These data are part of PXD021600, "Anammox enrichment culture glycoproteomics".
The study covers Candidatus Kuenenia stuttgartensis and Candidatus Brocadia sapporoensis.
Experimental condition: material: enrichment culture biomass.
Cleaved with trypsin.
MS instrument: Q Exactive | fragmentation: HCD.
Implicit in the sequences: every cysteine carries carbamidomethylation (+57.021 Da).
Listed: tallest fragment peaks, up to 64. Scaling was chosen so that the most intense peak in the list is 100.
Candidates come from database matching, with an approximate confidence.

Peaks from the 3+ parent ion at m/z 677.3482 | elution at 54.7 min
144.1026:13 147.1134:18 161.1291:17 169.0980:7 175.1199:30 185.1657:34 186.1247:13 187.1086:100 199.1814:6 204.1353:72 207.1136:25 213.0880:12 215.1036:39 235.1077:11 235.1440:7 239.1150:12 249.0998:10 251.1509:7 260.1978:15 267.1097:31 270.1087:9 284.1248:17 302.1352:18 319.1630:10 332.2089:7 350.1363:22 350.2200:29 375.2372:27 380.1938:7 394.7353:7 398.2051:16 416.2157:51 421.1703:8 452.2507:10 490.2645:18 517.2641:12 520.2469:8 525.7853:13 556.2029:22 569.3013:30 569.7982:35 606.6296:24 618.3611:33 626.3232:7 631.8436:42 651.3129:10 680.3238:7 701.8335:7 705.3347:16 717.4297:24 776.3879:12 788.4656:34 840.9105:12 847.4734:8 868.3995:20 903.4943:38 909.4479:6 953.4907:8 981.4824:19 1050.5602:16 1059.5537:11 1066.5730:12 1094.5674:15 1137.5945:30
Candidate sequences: {"VIHESSN[Deamidated]LRDVVYTPDGK": 0.98}
Intensity explained: 40%
Bond coverage: 11 of 17
Order not shown by the fragments: V1-I2, S5-N7, L8-V11
Assigned peaks:
  147.11 y1
  204.14 y2
  319.16 y3
  416.22 y4
  517.26 y5
  680.32 y6
  631.84 y11++
  776.39 y14++
  840.91 y15++
  909.45 y16++
  606.63 y16+++
  350.22 b3
  626.32 b11++
  186.12 y2-H2O
  187.11 y2-NH3
  302.14 y3-NH3
  398.21 y4-H2O
  332.21 b3-H2O
  185.17 a2
  270.11 PDG internal
  380.19 IHE internal